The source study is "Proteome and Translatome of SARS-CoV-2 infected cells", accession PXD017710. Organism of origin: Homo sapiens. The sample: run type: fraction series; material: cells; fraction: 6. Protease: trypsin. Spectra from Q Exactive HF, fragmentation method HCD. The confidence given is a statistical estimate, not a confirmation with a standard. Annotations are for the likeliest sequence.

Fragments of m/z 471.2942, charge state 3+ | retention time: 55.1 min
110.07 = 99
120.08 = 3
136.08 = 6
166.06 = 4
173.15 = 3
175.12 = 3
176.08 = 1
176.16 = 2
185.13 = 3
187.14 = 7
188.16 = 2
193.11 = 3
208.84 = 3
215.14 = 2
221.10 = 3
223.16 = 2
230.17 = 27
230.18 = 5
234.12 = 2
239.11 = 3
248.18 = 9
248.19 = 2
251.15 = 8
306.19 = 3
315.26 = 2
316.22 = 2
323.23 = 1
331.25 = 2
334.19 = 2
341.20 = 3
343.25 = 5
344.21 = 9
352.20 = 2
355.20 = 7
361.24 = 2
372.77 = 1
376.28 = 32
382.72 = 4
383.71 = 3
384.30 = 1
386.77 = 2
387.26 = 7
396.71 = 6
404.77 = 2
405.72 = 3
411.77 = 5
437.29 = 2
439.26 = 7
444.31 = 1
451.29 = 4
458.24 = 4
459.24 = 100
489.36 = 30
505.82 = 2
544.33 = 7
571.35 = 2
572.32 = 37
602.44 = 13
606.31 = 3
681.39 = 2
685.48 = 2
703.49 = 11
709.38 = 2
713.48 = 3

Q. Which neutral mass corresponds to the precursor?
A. Applying (m/z − 1.00728) × 3 yields 1410.861 Da.

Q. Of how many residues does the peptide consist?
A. Number of residues: 8.

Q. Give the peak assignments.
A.
y1	376.28
y2	489.36
y3	602.44
y4	703.49
b1	344.21
b2	459.24
b3	572.32
b4	709.38
b4^2	355.20
b5^2	405.72
y4-H2O	685.48
y5-H2O^2	411.77
b5-H2O^2	396.71
a1	316.22
a3	544.33
a4	681.39
int. TL-CO	187.14
int. TL	215.14
int. HT-H2O	221.10
int. IH-CO	223.16
int. HT	239.11
int. IH	251.15
int. IHT-H2O	334.19
int. IHT	352.20
immonium H	110.07
whole tag	230.17

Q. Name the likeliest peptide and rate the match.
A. (+229.16)-NDIHTLLK(+229.16) (99%)

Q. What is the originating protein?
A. Eukaryotic translation elongation factor 1 epsilon-1 (EEF1E1, O43324), residues 89 to 96.

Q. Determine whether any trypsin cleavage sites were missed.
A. None were missed.

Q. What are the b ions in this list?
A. b1, b2, b3, b4 and b5.

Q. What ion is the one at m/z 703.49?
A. At m/z 703.49 the ion is y4, which denotes the last 4 residues (TLLK), charge 1+.